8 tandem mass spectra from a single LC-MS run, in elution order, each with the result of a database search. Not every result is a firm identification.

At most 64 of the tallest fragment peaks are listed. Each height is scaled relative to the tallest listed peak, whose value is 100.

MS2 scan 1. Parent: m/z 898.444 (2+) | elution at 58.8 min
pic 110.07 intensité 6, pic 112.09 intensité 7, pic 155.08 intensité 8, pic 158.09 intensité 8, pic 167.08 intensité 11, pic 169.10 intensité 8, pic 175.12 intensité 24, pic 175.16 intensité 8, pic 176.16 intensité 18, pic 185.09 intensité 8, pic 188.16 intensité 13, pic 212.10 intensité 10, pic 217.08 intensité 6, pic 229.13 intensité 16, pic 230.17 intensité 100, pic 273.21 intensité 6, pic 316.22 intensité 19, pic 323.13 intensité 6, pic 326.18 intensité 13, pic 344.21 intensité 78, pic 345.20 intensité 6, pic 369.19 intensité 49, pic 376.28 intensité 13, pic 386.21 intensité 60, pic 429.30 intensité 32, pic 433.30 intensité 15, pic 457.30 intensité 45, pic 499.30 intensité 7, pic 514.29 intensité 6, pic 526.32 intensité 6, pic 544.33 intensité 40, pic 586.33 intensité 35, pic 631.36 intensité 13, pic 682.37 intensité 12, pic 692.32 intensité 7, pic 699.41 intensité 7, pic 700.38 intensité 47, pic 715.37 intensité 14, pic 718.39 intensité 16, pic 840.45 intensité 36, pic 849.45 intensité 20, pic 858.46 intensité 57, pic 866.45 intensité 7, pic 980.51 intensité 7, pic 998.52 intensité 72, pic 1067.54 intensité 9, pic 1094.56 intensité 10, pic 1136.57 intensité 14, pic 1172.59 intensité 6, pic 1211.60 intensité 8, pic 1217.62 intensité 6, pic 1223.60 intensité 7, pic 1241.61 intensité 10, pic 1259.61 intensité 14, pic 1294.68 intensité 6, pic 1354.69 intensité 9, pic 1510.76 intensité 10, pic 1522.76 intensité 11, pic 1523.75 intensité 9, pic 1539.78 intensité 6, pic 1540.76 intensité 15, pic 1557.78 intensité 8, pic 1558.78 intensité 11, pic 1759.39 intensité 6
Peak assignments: 175.12 y_1 | 386.21 y_4 | 499.30 y_5 | 586.33 y_6 | 715.37 y_7 | 998.52 y_10 | 344.21 b_1 | 457.30 b_2 | 544.33 b_3 | 631.36 b_4 | 158.09 y_1-NH3 | 369.19 y_4-NH3 | 980.51 y_10-H2O | 1067.54 y_11-H3PO4 | 1241.61 y_13-H3PO4 | 1354.69 y_14-H3PO4 | 526.32 b_3-H2O | 700.38 b_5-H3PO4 | 316.22 a_1 | 429.30 a_2 | 849.45 parent-H3PO4^2 | 155.08 PG internal | 167.08 PS-H2O internal | 185.09 PS internal | 212.10 PGG internal | 217.08 ES internal | 112.09 R-NH3 immonium | 230.17 intact tag
Putative IDs:
* (+229.16)-NISSS(+79.97)PSVESLPGGR (prob. 95%)
Modifications: a TMT 6/10/11-plex tag on the N-terminus and phosphorylation on S5
Chemical formula: C69[13C]4H124N20[15N]O29P
Matched intensity: 64%
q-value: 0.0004
Stretches of unproven order: P6-V8, P12-G14

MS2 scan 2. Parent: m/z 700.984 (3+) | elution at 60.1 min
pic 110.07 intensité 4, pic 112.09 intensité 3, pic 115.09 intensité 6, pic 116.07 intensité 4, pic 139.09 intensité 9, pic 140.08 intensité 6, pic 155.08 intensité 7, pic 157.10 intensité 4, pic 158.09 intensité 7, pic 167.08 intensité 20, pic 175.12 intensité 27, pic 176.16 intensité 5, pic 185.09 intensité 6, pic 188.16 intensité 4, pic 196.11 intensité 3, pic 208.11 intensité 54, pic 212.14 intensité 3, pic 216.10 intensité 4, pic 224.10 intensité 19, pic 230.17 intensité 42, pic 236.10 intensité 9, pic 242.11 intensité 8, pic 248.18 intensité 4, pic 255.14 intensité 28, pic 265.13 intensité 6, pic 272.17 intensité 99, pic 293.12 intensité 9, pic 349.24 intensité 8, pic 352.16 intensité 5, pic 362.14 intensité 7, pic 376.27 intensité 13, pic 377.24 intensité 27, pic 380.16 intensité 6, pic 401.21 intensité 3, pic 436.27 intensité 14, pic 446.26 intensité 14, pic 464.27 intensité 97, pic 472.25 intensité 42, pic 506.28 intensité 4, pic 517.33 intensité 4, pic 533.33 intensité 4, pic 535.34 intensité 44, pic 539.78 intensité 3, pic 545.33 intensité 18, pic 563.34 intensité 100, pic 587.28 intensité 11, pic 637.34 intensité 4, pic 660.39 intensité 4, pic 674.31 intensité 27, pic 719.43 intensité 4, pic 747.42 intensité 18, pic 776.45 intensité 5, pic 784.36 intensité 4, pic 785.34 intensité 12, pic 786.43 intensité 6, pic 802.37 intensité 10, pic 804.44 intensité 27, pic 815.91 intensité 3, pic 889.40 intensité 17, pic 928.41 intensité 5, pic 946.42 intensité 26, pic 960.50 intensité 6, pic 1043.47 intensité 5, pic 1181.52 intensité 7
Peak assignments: 175.12 y_1 | 272.17 y_2 | 401.21 y_3 | 472.25 y_4 | 587.28 y_5 | 674.31 y_6 | 802.37 y_7 | 889.40 y_8 | 946.42 y_9 | 1043.47 y_10 | 377.24 b_1 | 464.27 b_2 | 563.34 b_3 | 660.39 b_4 | 747.42 b_5 | 804.44 b_6 | 158.09 y_1-NH3 | 255.14 y_2-NH3 | 784.36 y_7-H2O | 785.34 y_7-NH3 | 928.41 y_9-H2O | 446.26 b_2-H2O | 545.33 b_3-H2O | 786.43 b_6-H2O | 960.50 b_8-H3PO4 | 349.24 a_1 | 436.27 a_2 | 535.34 a_3 | 719.43 a_5 | 776.45 a_6 | 155.08 PG internal | 157.10 PS-CO internal | 167.08 PS-H2O internal | 185.09 PS internal | 216.10 SQ internal | 224.10 PSG-H2O internal | 242.11 PSG internal | 112.09 R-NH3 immonium | 230.17 intact tag
Putative IDs:
* (+229.16)-FSVPSGSS(+79.97)PGSQSDAEPR (prob. 85%)
* (+229.16)-FSVPSGS(+79.97)SPGSQSDAEPR (prob. 15%)
Modifications: a TMT 6/10/11-plex tag on the N-terminus and phosphorylation on S8
Chemical formula: C82[13C]4H135N23[15N]O35P
Matched intensity: 82%
Stretches of unproven order: S7-S8

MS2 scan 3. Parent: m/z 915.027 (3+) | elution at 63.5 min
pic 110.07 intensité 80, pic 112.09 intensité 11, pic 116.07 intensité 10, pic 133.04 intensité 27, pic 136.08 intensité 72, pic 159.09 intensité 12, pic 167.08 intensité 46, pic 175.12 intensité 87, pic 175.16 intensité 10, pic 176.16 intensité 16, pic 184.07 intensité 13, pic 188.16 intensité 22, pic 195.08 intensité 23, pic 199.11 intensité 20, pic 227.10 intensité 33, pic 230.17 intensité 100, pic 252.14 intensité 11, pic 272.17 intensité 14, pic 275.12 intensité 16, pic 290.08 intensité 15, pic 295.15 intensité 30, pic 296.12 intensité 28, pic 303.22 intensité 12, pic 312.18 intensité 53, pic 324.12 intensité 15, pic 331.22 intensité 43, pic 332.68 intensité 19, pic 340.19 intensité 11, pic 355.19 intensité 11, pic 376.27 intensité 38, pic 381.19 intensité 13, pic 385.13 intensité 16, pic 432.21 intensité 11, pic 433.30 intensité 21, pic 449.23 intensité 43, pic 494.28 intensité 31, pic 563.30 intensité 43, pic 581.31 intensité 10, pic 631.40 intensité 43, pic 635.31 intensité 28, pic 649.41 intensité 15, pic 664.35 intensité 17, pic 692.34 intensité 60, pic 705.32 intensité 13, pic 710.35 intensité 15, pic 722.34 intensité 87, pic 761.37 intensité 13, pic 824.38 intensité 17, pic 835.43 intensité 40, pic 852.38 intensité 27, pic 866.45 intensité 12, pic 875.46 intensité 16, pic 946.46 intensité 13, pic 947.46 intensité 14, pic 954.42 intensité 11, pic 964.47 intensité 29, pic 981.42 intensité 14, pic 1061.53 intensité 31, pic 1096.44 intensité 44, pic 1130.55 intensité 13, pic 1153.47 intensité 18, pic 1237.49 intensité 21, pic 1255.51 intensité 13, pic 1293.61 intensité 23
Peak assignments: 175.12 y_1 | 312.18 y_2 | 449.23 y_3 | 635.31 y_4 | 722.34 y_5 | 835.43 y_6 | 964.47 y_7 | 1061.53 y_8 | 331.22 b_1 | 494.28 b_2 | 295.15 y_2-NH3 | 432.21 y_3-NH3 | 705.32 y_5-NH3 | 946.46 y_7-H2O | 1130.55 y_9-H3PO4 | 1293.61 y_10-H3PO4 | 563.30 b_3-H3PO4 | 692.34 b_4-H3PO4 | 852.38 b_5-H3PO4 | 981.42 b_6-H3PO4 | 1096.44 b_7-H3PO4 | 1153.47 b_8-H3PO4 | 303.22 a_1 | 199.11 PE-CO internal | 227.10 PE internal | 275.12 HH internal | 290.08 EC(+57.02) internal | 340.19 PEI internal | 110.07 H immonium | 112.09 R-NH3 immonium | 133.04 C(cam) immonium | 136.08 Y immonium | 159.09 W immonium | 230.17 intact tag | 947.46 y_7-H2O isotope
Putative IDs:
* (+229.16)-TYS(+79.97)EC(+57.02)EDGTYS(+79.97)PEISWHHR (prob. 90%)
Modifications: a TMT 6/10/11-plex tag on the N-terminus, phosphorylation on S3, carbamidomethylation on C5 and phosphorylation on S11
Chemical formula: C109[13C]4H162N29[15N]O44P2S
Matched intensity: 69%
Stretches of unproven order: S3-S11

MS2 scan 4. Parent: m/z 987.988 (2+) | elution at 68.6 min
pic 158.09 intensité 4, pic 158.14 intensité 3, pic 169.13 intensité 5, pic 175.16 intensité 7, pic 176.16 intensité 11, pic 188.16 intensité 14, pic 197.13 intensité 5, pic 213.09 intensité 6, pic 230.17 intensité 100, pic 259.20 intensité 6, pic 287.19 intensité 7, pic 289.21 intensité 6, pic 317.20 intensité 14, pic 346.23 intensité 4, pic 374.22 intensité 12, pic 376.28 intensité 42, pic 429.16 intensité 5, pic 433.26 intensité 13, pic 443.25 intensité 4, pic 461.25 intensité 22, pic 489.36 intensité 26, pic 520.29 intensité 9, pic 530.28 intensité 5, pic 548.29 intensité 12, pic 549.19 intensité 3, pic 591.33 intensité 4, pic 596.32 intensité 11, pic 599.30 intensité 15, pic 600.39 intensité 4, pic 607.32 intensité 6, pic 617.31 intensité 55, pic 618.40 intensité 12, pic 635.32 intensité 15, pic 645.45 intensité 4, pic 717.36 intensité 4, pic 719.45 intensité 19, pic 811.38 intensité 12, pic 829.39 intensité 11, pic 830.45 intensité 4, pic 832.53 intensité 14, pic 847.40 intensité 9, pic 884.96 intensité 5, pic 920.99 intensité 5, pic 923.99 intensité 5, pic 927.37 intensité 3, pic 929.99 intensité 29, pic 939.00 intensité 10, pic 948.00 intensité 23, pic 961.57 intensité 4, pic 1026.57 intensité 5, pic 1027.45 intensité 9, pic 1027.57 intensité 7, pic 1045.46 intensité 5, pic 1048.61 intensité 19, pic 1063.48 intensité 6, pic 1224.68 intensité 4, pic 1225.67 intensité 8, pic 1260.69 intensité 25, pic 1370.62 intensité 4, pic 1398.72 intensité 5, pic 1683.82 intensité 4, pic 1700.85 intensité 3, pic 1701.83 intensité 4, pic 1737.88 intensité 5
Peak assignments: 376.28 y_1 | 489.36 y_2 | 618.40 y_3 | 719.45 y_4 | 832.53 y_5 | 961.57 y_6 | 1048.61 y_7 | 1260.69 y_9 | 317.20 b_1 | 374.22 b_2 | 461.25 b_3 | 548.29 b_4 | 927.37 b_7 | 600.39 y_3-H2O | 443.25 b_3-H2O | 530.28 b_4-H2O | 617.31 b_5-H3PO4 | 829.39 b_7-H3PO4 | 1045.46 b_9-H3PO4 | 289.21 a_1 | 346.23 a_2 | 433.26 a_3 | 520.29 a_4 | 939.00 parent-H3PO4^2 | 213.09 PD internal | 429.16 PDSE internal | 230.17 intact tag
Putative IDs:
* (+229.16)-SGSSS(+79.97)PDSEITELK(+229.16) (prob. 98%)
Modifications: a TMT 6/10/11-plex tag on the N-terminus, phosphorylation on S5 and a TMT 6/10/11-plex tag on K14
Chemical formula: C74[13C]8H138N17[15N]2O34P
Matched intensity: 62%
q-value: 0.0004
Stretches of unproven order: P6-D7

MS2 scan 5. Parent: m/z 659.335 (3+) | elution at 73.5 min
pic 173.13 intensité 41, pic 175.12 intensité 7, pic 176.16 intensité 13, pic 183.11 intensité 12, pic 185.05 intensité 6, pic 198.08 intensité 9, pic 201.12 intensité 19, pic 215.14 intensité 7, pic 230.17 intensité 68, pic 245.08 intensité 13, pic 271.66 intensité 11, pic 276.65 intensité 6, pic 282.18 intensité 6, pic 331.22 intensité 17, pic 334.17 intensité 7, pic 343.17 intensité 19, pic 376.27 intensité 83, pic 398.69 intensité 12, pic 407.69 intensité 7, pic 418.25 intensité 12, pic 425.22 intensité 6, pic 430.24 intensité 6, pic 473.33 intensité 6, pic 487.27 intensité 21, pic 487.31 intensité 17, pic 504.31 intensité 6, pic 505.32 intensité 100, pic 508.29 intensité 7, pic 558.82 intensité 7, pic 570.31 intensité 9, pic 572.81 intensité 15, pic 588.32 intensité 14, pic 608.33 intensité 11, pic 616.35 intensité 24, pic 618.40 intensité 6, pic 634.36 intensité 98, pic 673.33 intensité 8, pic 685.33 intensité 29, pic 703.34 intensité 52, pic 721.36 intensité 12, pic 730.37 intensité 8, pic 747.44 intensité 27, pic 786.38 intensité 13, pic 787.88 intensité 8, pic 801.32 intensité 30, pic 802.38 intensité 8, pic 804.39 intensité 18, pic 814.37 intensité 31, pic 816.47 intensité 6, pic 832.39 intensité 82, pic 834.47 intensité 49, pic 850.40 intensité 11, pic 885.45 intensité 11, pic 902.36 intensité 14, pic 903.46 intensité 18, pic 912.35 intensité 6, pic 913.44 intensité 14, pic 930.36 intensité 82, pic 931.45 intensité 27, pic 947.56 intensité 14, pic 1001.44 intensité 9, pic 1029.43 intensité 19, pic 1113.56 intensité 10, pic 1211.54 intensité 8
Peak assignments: 376.27 y_1 | 505.32 y_2 | 634.36 y_3 | 747.44 y_4 | 834.47 y_5 | 947.56 y_6 | 331.22 b_1 | 418.25 b_2 | 801.32 b_5 | 930.36 b_6 | 1029.43 b_7 | 487.31 y_2-H2O | 616.35 y_3-H2O | 816.47 y_5-H2O | 487.27 b_3-H3PO4 | 588.32 b_4-H3PO4 | 703.34 b_5-H3PO4 | 832.39 b_6-H3PO4 | 912.35 b_6-H2O | 931.45 b_7-H3PO4 | 1211.54 b_9-H2O | 902.36 a_6 | 1001.44 a_7 | 173.13 LS-CO internal | 183.11 LS-H2O internal | 201.12 LS internal | 245.08 DE internal | 230.17 intact tag
Putative IDs:
* (+229.16)-TSS(+79.97)TDEVLSLEEK(+229.16) (prob. 80%)
* (+229.16)-TSST(+79.97)DEVLSLEEK(+229.16) (prob. 15%)

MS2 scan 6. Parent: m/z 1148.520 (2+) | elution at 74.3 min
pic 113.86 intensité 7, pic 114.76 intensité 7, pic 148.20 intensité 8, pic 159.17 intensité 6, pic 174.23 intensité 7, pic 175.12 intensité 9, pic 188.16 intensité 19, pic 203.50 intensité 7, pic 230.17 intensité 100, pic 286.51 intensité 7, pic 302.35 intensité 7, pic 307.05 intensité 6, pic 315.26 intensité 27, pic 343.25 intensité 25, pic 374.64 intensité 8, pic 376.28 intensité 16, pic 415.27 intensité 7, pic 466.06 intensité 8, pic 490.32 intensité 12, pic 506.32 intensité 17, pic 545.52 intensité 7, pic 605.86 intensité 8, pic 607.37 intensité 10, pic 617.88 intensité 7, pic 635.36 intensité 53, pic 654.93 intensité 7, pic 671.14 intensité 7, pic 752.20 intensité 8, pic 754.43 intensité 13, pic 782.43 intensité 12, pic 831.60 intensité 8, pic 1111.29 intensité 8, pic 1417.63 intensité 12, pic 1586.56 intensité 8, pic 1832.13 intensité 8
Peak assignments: 376.28 y_1 | 490.32 y_2 | 343.25 b_1 | 506.32 b_2 | 635.36 b_3 | 782.43 b_4 | 315.26 a_1 | 607.37 a_3 | 754.43 a_4 | 230.17 intact tag
Putative IDs:
* (+229.16)-IYEFPET(+79.97)DDEEENK(+229.16) (prob. 90%)
Modifications: a TMT 6/10/11-plex tag on the N-terminus, phosphorylation on T7 and a TMT 6/10/11-plex tag on K14
Chemical formula: C92[13C]8H149N18[15N]2O39P
Matched intensity: 59%
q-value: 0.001
Stretches of unproven order: P5-E12

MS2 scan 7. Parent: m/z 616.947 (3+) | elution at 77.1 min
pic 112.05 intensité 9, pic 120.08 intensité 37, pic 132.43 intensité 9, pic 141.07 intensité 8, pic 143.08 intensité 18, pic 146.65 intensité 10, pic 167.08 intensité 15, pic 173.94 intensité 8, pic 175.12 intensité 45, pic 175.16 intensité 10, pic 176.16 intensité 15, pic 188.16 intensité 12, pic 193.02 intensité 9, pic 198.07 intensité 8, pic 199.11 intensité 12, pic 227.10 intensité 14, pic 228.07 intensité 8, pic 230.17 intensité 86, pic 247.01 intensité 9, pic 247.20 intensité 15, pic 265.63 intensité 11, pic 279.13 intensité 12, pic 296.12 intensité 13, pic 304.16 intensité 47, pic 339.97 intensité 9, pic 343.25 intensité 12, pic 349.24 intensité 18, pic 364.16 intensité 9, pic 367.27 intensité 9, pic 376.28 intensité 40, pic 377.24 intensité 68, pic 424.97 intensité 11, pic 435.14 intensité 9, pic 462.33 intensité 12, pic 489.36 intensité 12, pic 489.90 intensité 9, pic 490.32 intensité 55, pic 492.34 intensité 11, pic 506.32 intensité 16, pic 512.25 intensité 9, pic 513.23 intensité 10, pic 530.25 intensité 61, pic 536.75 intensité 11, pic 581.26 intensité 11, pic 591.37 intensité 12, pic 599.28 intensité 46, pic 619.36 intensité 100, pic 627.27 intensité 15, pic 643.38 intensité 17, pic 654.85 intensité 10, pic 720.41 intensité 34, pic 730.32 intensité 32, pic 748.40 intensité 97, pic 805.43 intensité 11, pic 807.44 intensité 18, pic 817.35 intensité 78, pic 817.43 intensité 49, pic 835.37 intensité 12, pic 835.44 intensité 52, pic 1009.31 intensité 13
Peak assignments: 175.12 y_1 | 304.16 y_2 | 530.25 y_4 | 265.63 y_4^2 | 377.24 b_1 | 490.32 b_2 | 619.36 b_3 | 748.40 b_4 | 835.44 b_5 | 512.25 y_4-H2O | 513.23 y_4-NH3 | 599.28 y_5-H3PO4 | 730.32 y_6-H3PO4 | 817.35 y_7-H3PO4 | 817.43 b_5-H2O | 349.24 a_1 | 462.33 a_2 | 591.37 a_3 | 720.41 a_4 | 807.44 a_5 | 199.11 PE-CO internal | 227.10 PE internal | 120.08 F immonium | 230.17 intact tag
Putative IDs:
* (+229.16)-FLEESVSMS(+79.97)PEER (prob. 99%)
Modifications: a TMT 6/10/11-plex tag on the N-terminus and phosphorylation on S9
Chemical formula: C73[13C]4H123N17[15N]O30PS
Matched intensity: 70%
Stretches of unproven order: V6-S9, P10-E11

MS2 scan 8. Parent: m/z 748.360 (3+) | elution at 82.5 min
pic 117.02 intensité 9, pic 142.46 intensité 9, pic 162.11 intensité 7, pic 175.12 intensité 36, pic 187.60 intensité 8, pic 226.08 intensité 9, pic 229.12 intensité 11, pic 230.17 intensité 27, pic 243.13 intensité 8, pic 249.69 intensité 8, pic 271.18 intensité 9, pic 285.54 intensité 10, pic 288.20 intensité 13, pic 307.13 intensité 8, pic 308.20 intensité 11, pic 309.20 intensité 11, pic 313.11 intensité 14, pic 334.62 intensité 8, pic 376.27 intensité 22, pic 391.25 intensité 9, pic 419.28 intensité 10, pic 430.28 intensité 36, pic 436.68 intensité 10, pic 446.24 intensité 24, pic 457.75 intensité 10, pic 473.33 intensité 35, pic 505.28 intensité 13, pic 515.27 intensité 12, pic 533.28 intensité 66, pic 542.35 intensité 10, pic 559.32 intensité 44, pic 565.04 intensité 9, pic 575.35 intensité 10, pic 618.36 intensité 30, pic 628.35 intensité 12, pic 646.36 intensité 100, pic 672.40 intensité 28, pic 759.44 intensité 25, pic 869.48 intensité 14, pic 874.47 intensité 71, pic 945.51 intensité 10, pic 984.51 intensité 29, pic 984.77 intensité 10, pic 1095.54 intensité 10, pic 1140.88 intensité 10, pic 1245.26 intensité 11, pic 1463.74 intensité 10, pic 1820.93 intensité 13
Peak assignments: 175.12 y_1 | 288.20 y_2 | 430.28 y_4 | 559.32 y_5 | 672.40 y_6 | 446.24 b_2 | 533.28 b_3 | 646.36 b_4 | 759.44 b_5 | 874.47 b_6 | 945.51 b_7 | 271.18 y_2-NH3 | 869.48 y_8-H3PO4 | 984.51 y_9-H3PO4 | 515.27 b_3-H2O | 628.35 b_4-H2O | 505.28 a_3 | 618.36 a_4 | 229.12 ID internal | 243.13 LE internal | 230.17 intact tag
Putative IDs:
* (+229.16)-SESLIDASEDS(+79.97)QLEAAIR (prob. 99%)
Modifications: a TMT 6/10/11-plex tag on the N-terminus and phosphorylation on S11
Chemical formula: C87[13C]4H153N23[15N]O39P
Matched intensity: 67%
Stretches of unproven order: S1-E2, S8-Q12

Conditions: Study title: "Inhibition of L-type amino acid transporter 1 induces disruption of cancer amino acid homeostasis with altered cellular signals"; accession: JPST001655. Sampled organism(s): Homo sapiens. Tryptic phosphopeptides enriched by Fe(III)-IMAC, TMT 10-plex labeled, mixed, high pH C18 fractionated; nano LC-MS/MS on Q Exactive, MS2-based TMT quantitation. Sample conditions: material: biliary tract cancer cells; strain: KKU-055; time: 30 min; extract: Fe(III)-IMAC phosphopeptide enrichment. Protease used: trypsin. The spectra were recorded on Q Exactive.